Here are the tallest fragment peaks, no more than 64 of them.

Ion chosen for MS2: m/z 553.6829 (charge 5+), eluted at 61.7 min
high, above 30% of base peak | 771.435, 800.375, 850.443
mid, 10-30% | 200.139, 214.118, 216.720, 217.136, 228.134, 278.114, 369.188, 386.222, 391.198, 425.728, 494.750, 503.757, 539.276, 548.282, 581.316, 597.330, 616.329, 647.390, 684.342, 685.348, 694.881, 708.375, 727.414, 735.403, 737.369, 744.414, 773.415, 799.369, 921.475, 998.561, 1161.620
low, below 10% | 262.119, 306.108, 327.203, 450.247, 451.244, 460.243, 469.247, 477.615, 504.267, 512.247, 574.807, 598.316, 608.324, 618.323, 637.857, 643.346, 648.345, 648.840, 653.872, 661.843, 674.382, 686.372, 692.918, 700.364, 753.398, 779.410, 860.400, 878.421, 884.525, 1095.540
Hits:
#1 NRHSLEISSALNM[Oxidation]FNIAPHGPDISK [very likely]
Monoisotopic mass: 2763.3762 Da
Intensity explained: 32%
Protein: E3 ubiquitin-protein ligase MYCBP2 (Mycbp2, Q7TPH6)
Protein positions: 3159-3183
Neutral mass: 2763.378 Da
Residues whose order the peaks leave open: N1-L5, S9-A10, L11-N12, N15-I16, A17-P18, G20-K25
Interpreted peaks: 369.188 [b6++] | 425.728 [b7++] | 460.243 [b8-H2O++] | 469.247 [b8++] | 503.757 [b9-H2O++] | 539.276 [b10-H2O++] | 548.282 [b10++] | 574.807 [y11++] | 598.316 [y6-H2O] | 608.324 [b5] | 616.329 [y6] | 648.345 [y12++] | 661.843 [b12++] | 737.369 [b6] | 753.398 [y7] | 800.375 [b14-NH3++] | 850.443 [b7] | 921.475 [y9] | 1095.540 [b10]

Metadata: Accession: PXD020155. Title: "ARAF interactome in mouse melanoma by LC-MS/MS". Derived from Mus musculus. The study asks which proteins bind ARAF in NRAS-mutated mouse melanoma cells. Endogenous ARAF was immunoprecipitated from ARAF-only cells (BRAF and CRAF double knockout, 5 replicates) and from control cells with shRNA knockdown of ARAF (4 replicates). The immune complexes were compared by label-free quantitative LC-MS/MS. Conditions of this sample: strain: NRAS-mutated mouse melanoma cells; material: cultured melanoma cells; medium: HAM F-12 with 10% fetal bovine serum; extract: anti-ARAF immunoprecipitation, on-bead tryptic digest. Digestion of the proteins employed trypsin. The spectra come from Q Exactive HF-X, and fragmentation was by HCD.